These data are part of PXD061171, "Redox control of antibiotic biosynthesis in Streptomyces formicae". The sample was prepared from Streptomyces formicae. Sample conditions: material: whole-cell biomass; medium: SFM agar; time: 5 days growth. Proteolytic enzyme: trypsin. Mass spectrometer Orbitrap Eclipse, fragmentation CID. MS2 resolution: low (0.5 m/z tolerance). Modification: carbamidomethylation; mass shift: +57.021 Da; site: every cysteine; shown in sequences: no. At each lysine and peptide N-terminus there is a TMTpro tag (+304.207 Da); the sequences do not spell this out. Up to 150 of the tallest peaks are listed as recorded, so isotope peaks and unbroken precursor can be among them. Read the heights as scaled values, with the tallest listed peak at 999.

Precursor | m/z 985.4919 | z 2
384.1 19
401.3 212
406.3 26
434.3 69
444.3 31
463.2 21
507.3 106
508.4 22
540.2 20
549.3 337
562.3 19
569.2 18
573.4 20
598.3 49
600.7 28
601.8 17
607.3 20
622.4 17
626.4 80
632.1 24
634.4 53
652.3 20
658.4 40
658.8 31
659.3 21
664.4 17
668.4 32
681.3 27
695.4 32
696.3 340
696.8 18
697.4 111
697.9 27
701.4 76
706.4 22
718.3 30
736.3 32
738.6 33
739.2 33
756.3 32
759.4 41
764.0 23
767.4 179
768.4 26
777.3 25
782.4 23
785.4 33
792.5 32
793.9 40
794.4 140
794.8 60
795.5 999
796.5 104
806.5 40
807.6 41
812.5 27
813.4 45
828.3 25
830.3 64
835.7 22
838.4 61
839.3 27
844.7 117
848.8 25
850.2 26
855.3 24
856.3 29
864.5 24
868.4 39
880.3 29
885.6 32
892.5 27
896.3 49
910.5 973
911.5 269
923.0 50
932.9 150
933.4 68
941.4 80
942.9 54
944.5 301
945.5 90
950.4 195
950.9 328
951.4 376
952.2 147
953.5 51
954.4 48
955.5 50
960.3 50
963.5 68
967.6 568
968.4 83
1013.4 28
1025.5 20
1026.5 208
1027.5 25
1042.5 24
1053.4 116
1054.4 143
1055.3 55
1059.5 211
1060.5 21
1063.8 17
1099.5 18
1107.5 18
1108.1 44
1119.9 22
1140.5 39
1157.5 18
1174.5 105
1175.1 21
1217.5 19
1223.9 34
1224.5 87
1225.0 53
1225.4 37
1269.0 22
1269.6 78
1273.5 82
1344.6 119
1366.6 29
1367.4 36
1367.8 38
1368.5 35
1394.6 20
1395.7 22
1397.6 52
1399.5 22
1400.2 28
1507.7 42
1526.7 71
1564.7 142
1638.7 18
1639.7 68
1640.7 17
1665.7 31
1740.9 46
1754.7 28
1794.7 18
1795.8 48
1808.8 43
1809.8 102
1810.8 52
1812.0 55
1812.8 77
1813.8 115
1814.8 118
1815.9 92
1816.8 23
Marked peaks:
b1+	406.3
y4+	444.3
b2+	463.2
y5+	573.4
a3+	598.3
b3+	626.4
b4+	697.4
y6+	701.4
y7-H2O+	812.5
y7-NH3+	813.4
y7+	830.3
b6+	911.5
y8+	944.5
y8+ iso1	945.5
b7+	1026.5
b7+ iso1	1027.5
y9-NH3+	1042.5
y9+	1059.5
y9+ iso1	1060.5
b8+	1140.5
y10-NH3+	1157.5
y10+	1174.5
b9+	1269.6
y11+	1273.5
y12+	1344.6
b10+	1397.6
y13+	1507.7
b11+	1526.7
y14+	1564.7
b12+	1639.7
b12+ iso1	1640.7
b14+	1795.8
Suggested sequence: TGYAVDDNEQEIGVR
Posterior probability: 0.99
Runners-up: -
Monoisotopic mass: 1968.9713 Da | Matched intensity: 22% | Bond coverage: 13 of 14 | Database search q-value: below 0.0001 | Source protein: Transcriptional regulator, IclR family (KY5_6612c, A0A291QIL2) | Residues: 203-217 | Species: Streptomyces formicae